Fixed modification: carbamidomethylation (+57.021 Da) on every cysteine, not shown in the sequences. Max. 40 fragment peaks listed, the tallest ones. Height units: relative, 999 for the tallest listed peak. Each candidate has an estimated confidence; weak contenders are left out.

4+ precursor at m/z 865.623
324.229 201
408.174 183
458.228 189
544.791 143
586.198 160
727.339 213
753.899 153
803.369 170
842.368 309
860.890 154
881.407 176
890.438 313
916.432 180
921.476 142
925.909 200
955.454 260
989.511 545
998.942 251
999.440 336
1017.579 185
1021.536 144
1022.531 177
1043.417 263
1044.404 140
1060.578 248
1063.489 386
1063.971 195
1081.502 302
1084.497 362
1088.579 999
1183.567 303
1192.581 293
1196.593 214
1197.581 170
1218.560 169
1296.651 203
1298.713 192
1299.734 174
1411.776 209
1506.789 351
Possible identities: {"LSGAEPDDEEYQEFEEMLEHAESAQDFASR": "weak"}
Peaks accounted for:
881.407  y8
1081.502  y10
1218.560  y11
860.890  y15 2+
998.942  y17 2+
458.228  b5
1043.417  b10
1063.489  y10-H2O
999.440  y17 2+ 13C

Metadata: The sample analysed here came from Homo sapiens. Sample details: strain: HEK293T; material: cells; genotype: overexpression of Flag-tagged human RIPK1; treatment: anti-Flag pull-down of Flag-RIPK1; extract: anti-Flag immunoprecipitate, in-gel tryptic digest. Digest: trypsin. Acquired on Orbitrap Fusion with HCD.